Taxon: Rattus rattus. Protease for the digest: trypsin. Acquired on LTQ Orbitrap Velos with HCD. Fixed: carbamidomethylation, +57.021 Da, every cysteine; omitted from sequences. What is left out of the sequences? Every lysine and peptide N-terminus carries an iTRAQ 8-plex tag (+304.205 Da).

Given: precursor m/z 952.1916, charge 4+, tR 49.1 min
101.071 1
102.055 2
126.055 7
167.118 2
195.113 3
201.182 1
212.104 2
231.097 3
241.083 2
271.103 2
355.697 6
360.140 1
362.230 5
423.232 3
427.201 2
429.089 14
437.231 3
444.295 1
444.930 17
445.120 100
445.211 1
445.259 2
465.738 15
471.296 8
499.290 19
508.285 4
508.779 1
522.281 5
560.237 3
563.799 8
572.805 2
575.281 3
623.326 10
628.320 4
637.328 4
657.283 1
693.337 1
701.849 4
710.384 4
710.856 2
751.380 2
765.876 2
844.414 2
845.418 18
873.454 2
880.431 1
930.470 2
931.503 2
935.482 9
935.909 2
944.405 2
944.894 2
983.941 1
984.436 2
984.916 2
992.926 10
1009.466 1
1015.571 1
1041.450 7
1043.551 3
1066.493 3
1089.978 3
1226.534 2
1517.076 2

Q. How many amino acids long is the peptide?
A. 31 residues long.

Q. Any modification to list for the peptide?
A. No modifications to list.

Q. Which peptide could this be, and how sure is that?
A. GHPNYGLTEEQPPPPPYSDQACGEEQPVRHD
How sure: very high
Lower-ranked matches: none close

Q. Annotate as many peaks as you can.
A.
499.290: b2
465.738: b6++
623.326: y5
992.926: y17++
471.296: a2
563.799: b8-H2O++
1041.450: y18++
355.697: b4++
522.281: b7++
362.230: b1
628.320: b9-H2O++
701.849: b10++
710.384: b4
637.328: b9++
1043.551: b7
560.237: internal PPYSD
1089.978: y19++
195.113: internal PP
1066.493: y9
231.097: internal TE
437.231: b5++
167.118: internal PP-CO
427.201: y3
944.405: y16++
930.470: b6
944.894: y16++ isotope
212.104: internal PN
751.380: y6
873.454: b5
765.876: b11++
572.805: b8++
102.055: immonium E
271.103: y2
1226.534: y10
657.283: internal PPPYSD
445.211: internal PPYS
360.140: internal TEE
1015.571: a7
880.431: y7
101.071: immonium Q
1009.466: y8

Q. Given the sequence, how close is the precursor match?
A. That is an error of -0.2 ppm, since the calculated m/z is 952.1918.